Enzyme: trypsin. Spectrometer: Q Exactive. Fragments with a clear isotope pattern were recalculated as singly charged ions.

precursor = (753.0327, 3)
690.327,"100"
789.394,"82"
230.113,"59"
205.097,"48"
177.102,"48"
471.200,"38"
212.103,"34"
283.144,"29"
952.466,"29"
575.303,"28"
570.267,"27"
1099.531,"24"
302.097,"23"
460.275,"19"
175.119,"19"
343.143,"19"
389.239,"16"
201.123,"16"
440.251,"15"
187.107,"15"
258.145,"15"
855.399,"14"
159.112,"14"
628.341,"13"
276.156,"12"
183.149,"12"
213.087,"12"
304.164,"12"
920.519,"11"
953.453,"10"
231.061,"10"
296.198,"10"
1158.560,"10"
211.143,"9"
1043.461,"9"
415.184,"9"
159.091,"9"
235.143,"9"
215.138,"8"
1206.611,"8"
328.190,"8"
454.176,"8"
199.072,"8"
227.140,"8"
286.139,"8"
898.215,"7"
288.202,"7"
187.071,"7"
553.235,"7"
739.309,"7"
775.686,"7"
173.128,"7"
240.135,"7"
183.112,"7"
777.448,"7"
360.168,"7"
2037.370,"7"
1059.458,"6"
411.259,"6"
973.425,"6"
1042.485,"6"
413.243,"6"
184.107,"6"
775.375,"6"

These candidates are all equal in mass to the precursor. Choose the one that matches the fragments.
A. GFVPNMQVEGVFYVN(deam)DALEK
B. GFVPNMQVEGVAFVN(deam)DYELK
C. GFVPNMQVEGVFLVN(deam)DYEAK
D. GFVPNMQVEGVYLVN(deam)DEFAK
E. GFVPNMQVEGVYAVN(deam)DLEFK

Which one? A, GFVPNMQVEGVFYVN(deam)DALEK.

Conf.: very strong, 99%
Assigned peaks: {"177.102": "a2", "184.107": "internal PN-CO", "187.071": "internal EG", "205.097": "b2", "212.103": "internal PN", "231.061": "internal N(deam)D", "258.145": "y2-H2O", "276.156": "y2", "286.139": "internal VEG", "302.097": "internal N(deam)DA", "304.164": "b3", "343.143": "internal PNM", "389.239": "y3", "415.184": "internal N(deam)DAL", "460.275": "y4", "471.200": "internal PNMQ", "570.267": "internal PNMQV", "575.303": "y5", "690.327": "y6", "789.394": "y7", "952.466": "y8", "1099.531": "y9", "1158.560": "b11"}